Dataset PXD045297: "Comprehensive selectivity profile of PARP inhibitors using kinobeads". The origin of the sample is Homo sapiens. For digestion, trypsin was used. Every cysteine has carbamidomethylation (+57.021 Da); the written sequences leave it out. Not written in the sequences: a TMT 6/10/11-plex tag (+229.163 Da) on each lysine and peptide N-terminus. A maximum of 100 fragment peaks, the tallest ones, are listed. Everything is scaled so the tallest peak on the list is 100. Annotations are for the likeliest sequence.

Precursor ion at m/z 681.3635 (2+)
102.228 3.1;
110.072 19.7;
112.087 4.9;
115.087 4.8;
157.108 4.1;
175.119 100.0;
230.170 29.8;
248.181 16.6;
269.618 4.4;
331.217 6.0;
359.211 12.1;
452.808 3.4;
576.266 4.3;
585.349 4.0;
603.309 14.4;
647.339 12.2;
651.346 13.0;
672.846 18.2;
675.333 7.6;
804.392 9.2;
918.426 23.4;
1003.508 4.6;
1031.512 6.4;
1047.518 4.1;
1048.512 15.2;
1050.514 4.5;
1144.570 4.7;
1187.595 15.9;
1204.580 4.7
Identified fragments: 175.119 is y1 | 230.170 is cleaved tag | 918.426 is b6 | 672.846 is precursor-NH3²⁺ | 1187.595 is b8 | 647.339 is a4 | 359.211 is b1 | 804.392 is b5 | 675.333 is b4 | 1031.512 is b7 | 331.217 is y2 | 112.087 is Imm-R-NH3 | 1003.508 is y8 | 576.266 is b3 | 157.108 is y1-H2O
Peptide: ECGVENIRR, 98%
Modified residues: only the fixed ones | Chemical formula: C52[13C]4H97N18[15N]O18S | Precursor mass error: +3.0 ppm | Backbone bonds with an ion: 7 of 8 | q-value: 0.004 | Protein match: Ferrochelatase, mitochondrial (FECH, P22830) | Location: 359-367 | Taxon: Homo sapiens | Precursor neutral mass: 1360.712 Da